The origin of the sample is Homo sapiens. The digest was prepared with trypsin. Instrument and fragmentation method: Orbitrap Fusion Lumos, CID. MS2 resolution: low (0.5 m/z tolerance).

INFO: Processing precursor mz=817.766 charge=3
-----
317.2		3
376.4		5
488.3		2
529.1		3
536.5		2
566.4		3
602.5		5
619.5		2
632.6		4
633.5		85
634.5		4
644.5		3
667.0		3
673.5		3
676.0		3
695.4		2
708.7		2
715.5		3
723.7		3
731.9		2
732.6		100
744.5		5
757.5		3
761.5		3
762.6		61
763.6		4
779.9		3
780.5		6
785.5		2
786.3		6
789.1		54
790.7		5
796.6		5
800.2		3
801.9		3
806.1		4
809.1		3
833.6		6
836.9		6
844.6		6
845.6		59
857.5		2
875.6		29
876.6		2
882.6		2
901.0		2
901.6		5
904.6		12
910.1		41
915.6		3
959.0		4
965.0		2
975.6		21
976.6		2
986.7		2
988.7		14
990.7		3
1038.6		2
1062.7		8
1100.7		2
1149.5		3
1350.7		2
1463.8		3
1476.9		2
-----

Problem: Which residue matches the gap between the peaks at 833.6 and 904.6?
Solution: Gap: 71.0 | Match: alanine (A) | Residue mass: 71.0

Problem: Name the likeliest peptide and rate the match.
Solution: (tmt)-IC(cam)QMAAASSSNLLIEPC(cam)K(tmt), probability 99%

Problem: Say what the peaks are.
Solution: 732.6 (b12^2+); 633.5 (y3); 762.6 (y4); 845.6 (y14^2+ or b14^2+); 789.1 (b13^2+); 910.1 (b15^2+); 875.6 (y5); 975.6 (b7); 988.7 (y6); 904.6 (b6); 1062.7 (b8); 833.6 (b5); 376.4 (y1); 634.5 (y3 M+1); 763.6 (y4 M+1); 1463.8 (b12); 667.0 (b11-18^2+); 676.0 (b11^2+); 566.4 (b9-18^2+); 1476.9 (y11); 876.6 (y5 M+1); 976.6 (b7 M+1); 1038.6 (b17^2+); 1350.7 (b11); 536.5 (y2)